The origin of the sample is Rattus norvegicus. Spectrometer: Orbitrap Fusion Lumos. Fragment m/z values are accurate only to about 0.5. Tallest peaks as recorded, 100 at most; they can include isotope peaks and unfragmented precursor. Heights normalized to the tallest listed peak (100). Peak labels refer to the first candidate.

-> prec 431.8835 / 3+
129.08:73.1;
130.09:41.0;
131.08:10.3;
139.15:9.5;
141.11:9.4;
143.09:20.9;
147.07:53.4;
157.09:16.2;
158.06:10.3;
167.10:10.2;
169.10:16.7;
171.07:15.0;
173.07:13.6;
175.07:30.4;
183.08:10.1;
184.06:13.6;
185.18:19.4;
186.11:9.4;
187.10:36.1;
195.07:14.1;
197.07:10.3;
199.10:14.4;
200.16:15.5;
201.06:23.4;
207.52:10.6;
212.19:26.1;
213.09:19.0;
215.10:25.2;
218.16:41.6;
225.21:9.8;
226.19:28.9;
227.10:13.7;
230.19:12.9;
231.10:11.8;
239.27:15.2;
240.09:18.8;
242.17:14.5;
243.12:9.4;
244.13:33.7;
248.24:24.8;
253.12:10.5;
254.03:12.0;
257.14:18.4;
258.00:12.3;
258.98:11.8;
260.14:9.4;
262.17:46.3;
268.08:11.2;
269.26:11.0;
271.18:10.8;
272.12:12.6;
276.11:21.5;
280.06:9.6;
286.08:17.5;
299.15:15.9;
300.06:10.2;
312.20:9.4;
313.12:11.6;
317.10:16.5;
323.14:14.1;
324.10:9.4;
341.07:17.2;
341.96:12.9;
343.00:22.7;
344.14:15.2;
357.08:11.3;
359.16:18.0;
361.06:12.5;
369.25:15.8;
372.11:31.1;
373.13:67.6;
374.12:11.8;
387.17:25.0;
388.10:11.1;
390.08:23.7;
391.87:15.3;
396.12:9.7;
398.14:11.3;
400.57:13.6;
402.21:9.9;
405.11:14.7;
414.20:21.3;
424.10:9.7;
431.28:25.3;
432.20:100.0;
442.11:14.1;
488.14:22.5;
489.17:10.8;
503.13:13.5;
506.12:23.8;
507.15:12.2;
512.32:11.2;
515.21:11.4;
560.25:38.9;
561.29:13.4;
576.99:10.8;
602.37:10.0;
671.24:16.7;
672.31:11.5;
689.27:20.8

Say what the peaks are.
y1-H2O+ at 129.08; y1+ at 147.07; y2+ at 262.17; b2+ at 276.11; b3-H2O+ or b7-H2O++ at 387.17; y3+ at 390.08; b7++ at 396.12; b3+ at 405.11; b4-H2O+ at 488.14; b4+ at 506.12; y5+ at 560.25; y5+ isotope at 561.29; y6+ at 689.27

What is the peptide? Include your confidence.
M[+15.9949]KETVEGLQDK, firm

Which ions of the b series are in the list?
b2, b3, b4 and b7.

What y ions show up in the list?
y1, y2, y3, y5 and y6.

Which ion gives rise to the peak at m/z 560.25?
What appears at m/z 560.25 is y5+, namely the last 5 residues (GLQDK), charge 1+.